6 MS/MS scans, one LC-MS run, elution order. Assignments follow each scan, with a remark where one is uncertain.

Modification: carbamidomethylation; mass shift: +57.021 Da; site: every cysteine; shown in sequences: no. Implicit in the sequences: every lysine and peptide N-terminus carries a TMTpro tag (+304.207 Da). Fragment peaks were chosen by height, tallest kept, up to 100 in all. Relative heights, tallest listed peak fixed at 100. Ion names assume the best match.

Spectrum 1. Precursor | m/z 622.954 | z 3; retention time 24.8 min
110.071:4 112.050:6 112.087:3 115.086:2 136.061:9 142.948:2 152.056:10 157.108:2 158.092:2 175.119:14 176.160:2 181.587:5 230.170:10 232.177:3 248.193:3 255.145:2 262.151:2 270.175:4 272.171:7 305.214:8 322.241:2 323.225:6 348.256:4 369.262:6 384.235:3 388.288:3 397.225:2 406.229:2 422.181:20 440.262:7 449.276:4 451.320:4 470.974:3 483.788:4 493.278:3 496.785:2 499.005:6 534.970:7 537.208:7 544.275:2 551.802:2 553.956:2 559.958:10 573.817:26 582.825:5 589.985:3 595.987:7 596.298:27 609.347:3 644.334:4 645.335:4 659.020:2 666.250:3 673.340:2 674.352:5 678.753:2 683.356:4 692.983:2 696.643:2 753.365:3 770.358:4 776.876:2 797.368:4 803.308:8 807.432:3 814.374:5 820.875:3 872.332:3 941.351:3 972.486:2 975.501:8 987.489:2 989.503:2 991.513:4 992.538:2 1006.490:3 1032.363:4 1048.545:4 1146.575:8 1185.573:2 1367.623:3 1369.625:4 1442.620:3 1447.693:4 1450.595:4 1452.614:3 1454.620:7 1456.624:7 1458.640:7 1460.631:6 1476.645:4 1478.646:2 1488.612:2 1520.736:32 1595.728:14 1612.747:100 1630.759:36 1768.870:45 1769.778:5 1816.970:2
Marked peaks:
175.119: y1+
262.151: y2+
422.181: y3+
537.208: y4+
666.250: y5+
803.308: y6+
369.262: b1++
449.276: b2++
157.108: y1-H2O+
158.092: y1-NH3+
872.332: y7-H3PO4+
1032.363: y8-H3PO4+
483.788: b3-H3PO4++
674.352: b6-H3PO4++
110.071: imm. H
112.087: imm. R-NH3
305.214: cleaved tag
Assignment: KCS(ph)HEDCSR, 90%
Calculated mass: 1865.8411 Da
From protein: Protein PML (Pml, Q60953)

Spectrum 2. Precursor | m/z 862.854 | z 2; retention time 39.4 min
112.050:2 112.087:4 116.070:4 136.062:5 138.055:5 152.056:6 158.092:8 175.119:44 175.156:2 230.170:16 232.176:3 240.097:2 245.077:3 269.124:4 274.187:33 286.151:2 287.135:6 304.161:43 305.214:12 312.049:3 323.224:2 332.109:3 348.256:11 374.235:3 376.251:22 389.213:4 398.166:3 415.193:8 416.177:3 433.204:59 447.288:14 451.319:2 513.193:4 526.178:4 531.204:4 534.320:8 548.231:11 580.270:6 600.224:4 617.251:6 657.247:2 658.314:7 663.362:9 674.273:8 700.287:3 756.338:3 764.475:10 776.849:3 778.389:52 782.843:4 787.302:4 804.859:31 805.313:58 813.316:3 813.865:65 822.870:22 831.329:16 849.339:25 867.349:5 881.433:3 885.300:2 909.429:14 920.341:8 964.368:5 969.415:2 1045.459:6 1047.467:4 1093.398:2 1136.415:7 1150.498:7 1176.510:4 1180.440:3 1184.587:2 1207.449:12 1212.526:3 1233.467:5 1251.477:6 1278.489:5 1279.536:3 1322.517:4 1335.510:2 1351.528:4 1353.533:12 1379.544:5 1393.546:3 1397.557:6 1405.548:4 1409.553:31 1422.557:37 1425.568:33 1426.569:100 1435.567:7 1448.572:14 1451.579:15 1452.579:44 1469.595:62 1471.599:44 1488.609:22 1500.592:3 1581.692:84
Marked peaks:
175.119: y1+
304.161: y2+
433.204: y3+
548.231: y4+
376.251: b1+
447.288: b2+
534.320: b3+
663.362: b4+
778.389: b5+
909.429: b6+
158.092: y1-NH3+
286.151: y2-H2O+
287.135: y2-NH3+
415.193: y3-H2O+
416.177: y3-NH3+
531.204: y4-NH3+
617.251: y5-H3PO4+
849.339: y7-H3PO4+
964.368: y8-H3PO4+
1180.440: y10-H3PO4+
1251.477: y11-H3PO4+
348.256: a1+
881.433: a6+
813.865: prec-H3PO4++
332.109: int SED
112.087: imm. R-NH3
305.214: cleaved tag
Assignment: AASEDMTS(ph)DEER, 85% or AASEDMT(ph)SDEER, 10%
Too few site-determining ions to place the modification firmly.
Calculated mass: 1723.6933 Da
From protein: Protein capicua homolog (Cic, Q924A2)

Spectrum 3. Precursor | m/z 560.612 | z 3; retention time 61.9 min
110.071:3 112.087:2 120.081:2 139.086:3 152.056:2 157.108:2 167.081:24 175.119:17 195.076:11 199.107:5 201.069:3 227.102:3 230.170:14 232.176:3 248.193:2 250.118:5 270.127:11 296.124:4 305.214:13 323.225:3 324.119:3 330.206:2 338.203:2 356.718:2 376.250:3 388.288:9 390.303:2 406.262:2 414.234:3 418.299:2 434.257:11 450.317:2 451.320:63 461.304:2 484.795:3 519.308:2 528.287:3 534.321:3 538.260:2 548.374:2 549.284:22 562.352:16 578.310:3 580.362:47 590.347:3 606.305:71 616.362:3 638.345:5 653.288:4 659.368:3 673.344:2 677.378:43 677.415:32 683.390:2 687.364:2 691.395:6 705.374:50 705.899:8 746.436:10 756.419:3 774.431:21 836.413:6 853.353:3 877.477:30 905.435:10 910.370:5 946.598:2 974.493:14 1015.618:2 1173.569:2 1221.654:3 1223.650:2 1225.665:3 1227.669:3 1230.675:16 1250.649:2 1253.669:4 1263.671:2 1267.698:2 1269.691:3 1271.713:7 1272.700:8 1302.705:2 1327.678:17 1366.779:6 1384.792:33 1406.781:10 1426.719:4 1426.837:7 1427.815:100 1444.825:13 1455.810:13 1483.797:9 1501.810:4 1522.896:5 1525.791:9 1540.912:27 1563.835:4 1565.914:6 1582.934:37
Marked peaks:
451.320: y1+
580.362: y2+
677.415: y3+
434.257: b1+
549.284: b2+
606.305: b3+
705.374: b4+
836.413: b5+
562.352: y2-H2O+
330.206: y3-H2O++
746.436: y4-H3PO4+
877.477: y5-H3PO4+
687.364: b4-H2O+
905.435: b6-H3PO4+
406.262: a1+
578.310: a3+
677.378: a4+
305.214: cleaved tag
Assignment: EDGVMS(ph)PEK, 99%
Calculated mass: 1678.8134 Da
From protein: Reticulon-4 (Rtn4, Q99P72)

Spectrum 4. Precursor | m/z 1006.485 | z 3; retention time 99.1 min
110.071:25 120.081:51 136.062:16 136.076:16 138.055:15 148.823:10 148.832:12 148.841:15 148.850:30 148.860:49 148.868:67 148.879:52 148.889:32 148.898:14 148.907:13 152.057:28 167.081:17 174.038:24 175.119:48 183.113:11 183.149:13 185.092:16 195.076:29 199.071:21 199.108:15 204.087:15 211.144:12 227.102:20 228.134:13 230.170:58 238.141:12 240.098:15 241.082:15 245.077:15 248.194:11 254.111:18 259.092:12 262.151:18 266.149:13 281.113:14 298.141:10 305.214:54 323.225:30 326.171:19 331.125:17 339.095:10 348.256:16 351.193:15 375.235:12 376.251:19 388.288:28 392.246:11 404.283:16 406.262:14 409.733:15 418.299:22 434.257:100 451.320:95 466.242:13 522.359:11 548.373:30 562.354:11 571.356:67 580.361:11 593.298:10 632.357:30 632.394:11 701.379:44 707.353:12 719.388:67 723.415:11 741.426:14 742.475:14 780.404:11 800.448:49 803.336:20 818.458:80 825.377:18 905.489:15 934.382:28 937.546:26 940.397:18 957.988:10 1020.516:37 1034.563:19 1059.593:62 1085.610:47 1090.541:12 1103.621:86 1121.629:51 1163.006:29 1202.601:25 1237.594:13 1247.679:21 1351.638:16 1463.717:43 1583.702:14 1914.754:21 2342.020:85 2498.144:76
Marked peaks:
175.119: y1+
262.151: y2+
375.235: y3+
571.356: y5+
434.257: b1+
632.357: b3+
719.388: b4+
818.458: b5+
905.489: b6+
1020.516: b7+
741.426: y7-H3PO4+
937.546: y9-H3PO4+
1121.629: y11-H3PO4+
701.379: b4-H2O+
800.448: b5-H2O+
406.262: a1+
305.214: cleaved tag
Assignment: EPTSVSDS(ph)ENIAAIPSPVTS(ph)PVLSR, 70% or EPTSVSDSENIAAIPS(ph)PVTS(ph)PVLSR, 15% or EPTSVSDS(ph)ENIAAIPSPVT(ph)SPVLSR, 10%
Too few site-determining ions to place the modification firmly.
From protein: Phospholipase DDHD1 (Ddhd1, Q80YA3)

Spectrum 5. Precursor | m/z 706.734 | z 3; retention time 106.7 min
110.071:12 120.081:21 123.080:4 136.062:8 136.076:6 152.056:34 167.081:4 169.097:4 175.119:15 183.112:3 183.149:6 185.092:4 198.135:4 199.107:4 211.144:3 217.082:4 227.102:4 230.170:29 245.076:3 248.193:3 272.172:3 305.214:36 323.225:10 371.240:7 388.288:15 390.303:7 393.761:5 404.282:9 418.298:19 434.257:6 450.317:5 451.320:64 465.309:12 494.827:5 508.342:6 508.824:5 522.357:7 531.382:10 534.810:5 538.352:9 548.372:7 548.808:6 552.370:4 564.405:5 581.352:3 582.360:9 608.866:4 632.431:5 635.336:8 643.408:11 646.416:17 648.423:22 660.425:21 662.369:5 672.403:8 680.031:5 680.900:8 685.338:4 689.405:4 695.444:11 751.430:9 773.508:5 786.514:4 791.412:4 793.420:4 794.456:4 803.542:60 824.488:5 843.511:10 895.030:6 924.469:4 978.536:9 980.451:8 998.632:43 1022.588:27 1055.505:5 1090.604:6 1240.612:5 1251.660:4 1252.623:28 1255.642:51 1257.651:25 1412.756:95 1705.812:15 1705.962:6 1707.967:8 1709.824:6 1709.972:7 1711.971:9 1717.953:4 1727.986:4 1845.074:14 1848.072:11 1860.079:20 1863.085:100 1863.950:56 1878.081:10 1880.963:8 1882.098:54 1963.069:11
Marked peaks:
451.320: y1+
582.360: y2+
695.444: y3+
824.488: y4+
1022.588: y6+
418.298: b1+
531.382: b2+
660.425: b3+
773.508: b4+
465.309: b5++
548.808: b6++
680.900: y9-H3PO4++
998.632: b6-H3PO4+
390.303: a1+
632.431: a3+
305.214: cleaved tag
Assignment: LLELRS(ph)PTELMK, 99%
Calculated mass: 2117.1817 Da
From protein: Centrosome-associated protein 350 (Cep350, E9Q309)

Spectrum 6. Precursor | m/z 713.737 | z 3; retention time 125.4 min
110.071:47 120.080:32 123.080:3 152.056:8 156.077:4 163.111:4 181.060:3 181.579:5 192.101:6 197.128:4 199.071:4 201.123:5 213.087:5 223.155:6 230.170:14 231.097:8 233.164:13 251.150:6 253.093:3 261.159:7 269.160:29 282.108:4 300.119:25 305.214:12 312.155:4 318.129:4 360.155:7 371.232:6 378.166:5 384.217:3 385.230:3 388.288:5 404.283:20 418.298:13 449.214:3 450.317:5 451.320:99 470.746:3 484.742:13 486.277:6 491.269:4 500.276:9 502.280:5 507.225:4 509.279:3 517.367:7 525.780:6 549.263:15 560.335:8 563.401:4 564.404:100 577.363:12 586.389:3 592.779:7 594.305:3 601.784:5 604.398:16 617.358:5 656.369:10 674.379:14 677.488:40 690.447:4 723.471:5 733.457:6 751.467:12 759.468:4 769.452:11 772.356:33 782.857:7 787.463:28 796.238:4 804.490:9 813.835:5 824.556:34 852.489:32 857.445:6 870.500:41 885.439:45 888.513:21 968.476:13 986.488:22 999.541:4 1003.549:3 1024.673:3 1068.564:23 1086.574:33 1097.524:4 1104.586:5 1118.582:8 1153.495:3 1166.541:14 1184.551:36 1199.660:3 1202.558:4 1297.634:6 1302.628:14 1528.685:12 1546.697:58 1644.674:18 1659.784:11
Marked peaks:
451.320: y1+
564.404: y2+
677.488: y3+
824.556: y4+
1024.673: y6+
577.363: y7++
404.283: b1+
772.356: b5+
885.439: b6+
986.488: b7+
1202.558: b9+
560.335: b3-H3PO4+
617.358: b4-H3PO4+
674.379: b5-H3PO4+
787.463: b6-H3PO4+
888.513: b7-H3PO4+
968.476: b7-H2O+
1097.524: b8-H2O+
1104.586: b9-H3PO4+
1184.551: b9-H2O+
1297.634: b10-H2O+
857.445: a6+
201.123: int SL
213.087: int TE-H2O
231.097: int TE
233.164: int LF-CO
261.159: int LF
300.119: int TES-H2O
318.129: int TES
120.080: imm. F
305.214: cleaved tag
Assignment: VSS(ph)GGLTESLFILK, 60% or VS(ph)SGGLTESLFILK, 35%
Too few site-determining ions to place the modification firmly.

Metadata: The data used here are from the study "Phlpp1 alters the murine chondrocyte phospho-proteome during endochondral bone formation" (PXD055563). Sample organism: Mus musculus. Experimental condition: material: chondrocytes; extract: phosphopeptide enriched (Fe-NTA); fraction: 09. Digested with trypsin. Instrument: Orbitrap Fusion Lumos.